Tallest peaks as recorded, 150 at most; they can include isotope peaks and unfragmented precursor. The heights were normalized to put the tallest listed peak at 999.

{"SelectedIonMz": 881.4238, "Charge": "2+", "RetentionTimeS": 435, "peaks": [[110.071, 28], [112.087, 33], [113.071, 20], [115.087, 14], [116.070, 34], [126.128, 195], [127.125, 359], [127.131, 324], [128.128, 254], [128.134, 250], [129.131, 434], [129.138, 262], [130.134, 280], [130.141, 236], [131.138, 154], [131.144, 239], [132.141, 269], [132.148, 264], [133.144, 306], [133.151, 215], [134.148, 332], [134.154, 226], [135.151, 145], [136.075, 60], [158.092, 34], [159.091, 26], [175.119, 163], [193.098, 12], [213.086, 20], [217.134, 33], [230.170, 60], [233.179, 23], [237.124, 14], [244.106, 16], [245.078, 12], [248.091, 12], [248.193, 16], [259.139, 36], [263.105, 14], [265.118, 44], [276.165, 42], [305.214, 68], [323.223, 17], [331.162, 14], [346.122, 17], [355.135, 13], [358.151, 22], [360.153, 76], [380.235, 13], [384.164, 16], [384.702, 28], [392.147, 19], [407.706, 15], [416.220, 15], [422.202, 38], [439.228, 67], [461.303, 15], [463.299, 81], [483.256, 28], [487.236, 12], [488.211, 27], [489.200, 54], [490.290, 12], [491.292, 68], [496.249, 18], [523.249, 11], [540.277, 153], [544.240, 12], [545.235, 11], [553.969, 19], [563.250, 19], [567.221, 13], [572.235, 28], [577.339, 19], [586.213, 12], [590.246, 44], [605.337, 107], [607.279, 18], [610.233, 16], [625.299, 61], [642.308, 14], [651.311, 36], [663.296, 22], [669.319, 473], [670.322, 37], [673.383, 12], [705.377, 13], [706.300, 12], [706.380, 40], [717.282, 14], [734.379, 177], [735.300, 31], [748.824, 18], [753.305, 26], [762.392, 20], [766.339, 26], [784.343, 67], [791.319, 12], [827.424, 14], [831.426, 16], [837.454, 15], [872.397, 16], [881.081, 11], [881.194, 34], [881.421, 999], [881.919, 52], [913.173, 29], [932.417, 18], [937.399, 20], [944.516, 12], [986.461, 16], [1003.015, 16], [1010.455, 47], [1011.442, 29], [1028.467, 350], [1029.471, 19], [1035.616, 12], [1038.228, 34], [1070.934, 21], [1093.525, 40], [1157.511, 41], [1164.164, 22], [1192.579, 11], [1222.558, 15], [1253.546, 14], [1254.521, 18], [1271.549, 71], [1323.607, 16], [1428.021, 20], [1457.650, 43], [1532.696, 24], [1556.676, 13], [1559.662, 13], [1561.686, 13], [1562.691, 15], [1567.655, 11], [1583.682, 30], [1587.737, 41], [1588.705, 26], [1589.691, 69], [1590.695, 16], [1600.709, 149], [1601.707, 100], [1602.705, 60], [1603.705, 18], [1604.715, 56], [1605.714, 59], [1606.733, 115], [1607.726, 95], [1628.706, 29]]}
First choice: (+304.21)-WNEPFDETYTR - secure
Modified residues: a TMTpro tag on the N-terminus | Formula: C74[13C]7H113N17[15N]2O25 | Theoretical neutral mass: 1760.8331 Da | Precursor mass error: -0.0 ppm | Species: Homo sapiens
Ion assignments:
m/z 175.119: y1
m/z 276.165: y2
m/z 439.228: y3
m/z 540.277: y4
m/z 669.319: y5
m/z 784.343: y6
m/z 1028.467: y8
m/z 1157.511: y9
m/z 1271.549: y10
m/z 491.292: b1
m/z 605.337: b2
m/z 734.379: b3
m/z 831.426: b4
m/z 1093.525: b6
m/z 1222.558: b7
m/z 1323.607: b8
m/z 1587.737: b10
m/z 158.092: y1-17
m/z 259.139: y2-17
m/z 422.202: y3-17
m/z 523.249: y4-17
m/z 651.311: y5-18
m/z 766.339: y6-18
m/z 384.164: y6-17^2
m/z 1010.455: y8-18
m/z 1011.442: y8-17
m/z 1253.546: y10-18
m/z 1254.521: y10-17
m/z 463.299: a1
m/z 577.339: a2
m/z 706.380: a3
m/z 881.421: parent^2
m/z 237.124: int(TY-28)
m/z 245.078: int(DE)
m/z 263.105: int(FD)
m/z 265.118: int(TY)
m/z 346.122: int(DET)
m/z 360.153: int(PFD)
m/z 392.147: int(FDE)
m/z 488.211: int(NEPF)
m/z 489.200: int(EPFD)
m/z 590.246: int(PFDET)
m/z 753.305: int(PFDETY)
m/z 112.087: imm R-17
m/z 136.075: imm Y
m/z 159.091: imm W
m/z 305.214: tag ion
m/z 126.128: reporter ion
m/z 127.125: reporter ion
m/z 127.131: reporter ion
m/z 128.128: reporter ion
m/z 128.134: reporter ion
m/z 129.131: reporter ion
m/z 129.138: reporter ion
m/z 130.134: reporter ion
m/z 130.141: reporter ion
m/z 131.138: reporter ion
m/z 131.144: reporter ion
m/z 132.141: reporter ion
m/z 132.148: reporter ion
m/z 133.144: reporter ion
m/z 133.151: reporter ion
m/z 134.148: reporter ion
m/z 134.154: reporter ion
m/z 135.151: reporter ion
m/z 670.322: y5 isotope
m/z 881.919: parent^2 isotope
m/z 1029.471: y8 isotope

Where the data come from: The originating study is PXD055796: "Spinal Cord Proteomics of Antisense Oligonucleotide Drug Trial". The specimen is from Homo sapiens. Recorded for this sample: run type: fraction series; material: spinal cord tissue; extract: high-pH reversed-phase peptide fraction; fraction: 55. Proteins were subjected to digestion with trypsin. The spectra come from Orbitrap Astral, and fragmentation was by HCD.